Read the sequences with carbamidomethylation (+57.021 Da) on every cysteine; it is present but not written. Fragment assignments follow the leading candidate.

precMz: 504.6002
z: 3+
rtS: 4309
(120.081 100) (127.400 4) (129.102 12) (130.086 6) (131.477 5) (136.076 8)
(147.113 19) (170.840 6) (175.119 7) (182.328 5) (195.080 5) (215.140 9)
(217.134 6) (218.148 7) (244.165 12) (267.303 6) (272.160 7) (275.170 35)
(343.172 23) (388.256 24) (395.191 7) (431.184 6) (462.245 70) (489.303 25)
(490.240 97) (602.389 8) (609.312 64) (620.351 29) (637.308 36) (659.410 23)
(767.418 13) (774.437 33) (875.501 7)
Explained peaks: 120.081 immonium F, 490.240 b4, 462.245 a4, 609.312 a5, 637.308 b5, 275.170 y3, 774.437 y8, 489.303 y5, 388.256 y4, 659.410 y7, 343.172 b3, 147.113 y1, 129.102 y1-H2O, 215.140 int(LT), 602.389 y6, 272.160 int(GLT), 218.148 y2, 130.086 y1-NH3
Plausible peptides:
1. REGFFTN[+0.9840]GLTLGAK (firm)
Mods: deamidation on N7
Molecular formula: C68H106N18O21
Theoretical neutral mass: 1510.7780 Da
Precursor mass error: +0.5 ppm
Source protein: Profilin-2 (PFN2, P35080)
Position in protein: 56-69
Neutral mass: 1510.779 Da
Residues the ladder does not order: R1-G3

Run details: The sample was sourced from Homo sapiens. The sample: strain: HCA2-hTert; material: primary fibroblasts; genotype: ATG5 knockout; treatment: heavy SILAC labeling (13C6 Arg, 13C6 Lys); time: 0 days of labeling; medium: SILAC MEM with 15% dialyzed FBS; setting: confluent quiescent culture. Fragmentation: HCD.